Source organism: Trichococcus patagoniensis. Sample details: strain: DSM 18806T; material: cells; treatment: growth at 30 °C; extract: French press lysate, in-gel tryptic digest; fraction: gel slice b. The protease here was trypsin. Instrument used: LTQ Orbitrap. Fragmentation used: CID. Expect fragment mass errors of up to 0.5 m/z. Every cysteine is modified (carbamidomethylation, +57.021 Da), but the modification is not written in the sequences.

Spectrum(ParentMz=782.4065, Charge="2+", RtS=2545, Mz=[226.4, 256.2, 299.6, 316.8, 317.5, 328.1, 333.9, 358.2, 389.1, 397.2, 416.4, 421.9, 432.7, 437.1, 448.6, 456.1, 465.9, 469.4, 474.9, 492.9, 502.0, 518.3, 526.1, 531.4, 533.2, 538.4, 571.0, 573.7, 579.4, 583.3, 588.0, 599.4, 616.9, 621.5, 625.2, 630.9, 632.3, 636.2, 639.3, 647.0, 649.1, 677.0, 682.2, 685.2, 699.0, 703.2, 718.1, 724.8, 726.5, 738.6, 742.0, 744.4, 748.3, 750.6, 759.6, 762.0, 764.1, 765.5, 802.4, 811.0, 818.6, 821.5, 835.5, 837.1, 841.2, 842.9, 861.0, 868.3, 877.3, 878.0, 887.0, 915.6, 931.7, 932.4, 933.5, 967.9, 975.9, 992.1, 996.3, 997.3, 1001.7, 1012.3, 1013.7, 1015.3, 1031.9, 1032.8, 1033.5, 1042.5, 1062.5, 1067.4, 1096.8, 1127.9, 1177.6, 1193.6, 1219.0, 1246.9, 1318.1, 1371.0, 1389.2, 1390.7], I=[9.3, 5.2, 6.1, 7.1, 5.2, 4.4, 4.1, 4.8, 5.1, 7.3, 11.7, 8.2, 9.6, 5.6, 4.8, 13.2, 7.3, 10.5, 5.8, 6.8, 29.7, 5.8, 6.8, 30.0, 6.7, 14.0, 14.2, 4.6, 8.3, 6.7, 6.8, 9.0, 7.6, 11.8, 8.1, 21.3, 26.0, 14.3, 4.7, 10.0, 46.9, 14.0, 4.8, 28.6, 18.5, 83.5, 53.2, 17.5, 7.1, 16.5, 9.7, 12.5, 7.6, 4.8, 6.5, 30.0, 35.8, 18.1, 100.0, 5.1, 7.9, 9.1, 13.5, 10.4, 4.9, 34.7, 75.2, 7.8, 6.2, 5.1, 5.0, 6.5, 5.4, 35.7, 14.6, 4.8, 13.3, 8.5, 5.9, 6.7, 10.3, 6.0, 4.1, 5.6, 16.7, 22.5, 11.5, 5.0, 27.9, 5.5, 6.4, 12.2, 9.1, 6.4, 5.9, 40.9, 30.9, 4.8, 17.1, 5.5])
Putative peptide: TGDLDFLVATDVAAR, probability 99%
Chemical formula: C68H110N18O24; Theoretical neutral mass: 1562.7940 Da; Error: +2.8 ppm; Bonds covered: 8 of 14; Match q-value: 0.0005; Precursor neutral mass: 1562.798 Da; Residues the ladder does not order: T1-L4, V12-R15
Ion assignments: 802.4 is y8+, 703.2 is y7+, 649.1 is b6+, 932.4 is b9+, 762.0 is b7+, 531.4 is y5+, 502.0 is b5+, 685.2 is y7-H2O+, 1062.5 is y10+, 632.3 is y6+, 933.5 is b9+ isotope, 416.4 is y4+, 1033.5 is b10+, 1177.6 is y11+, 1015.3 is b10-H2O+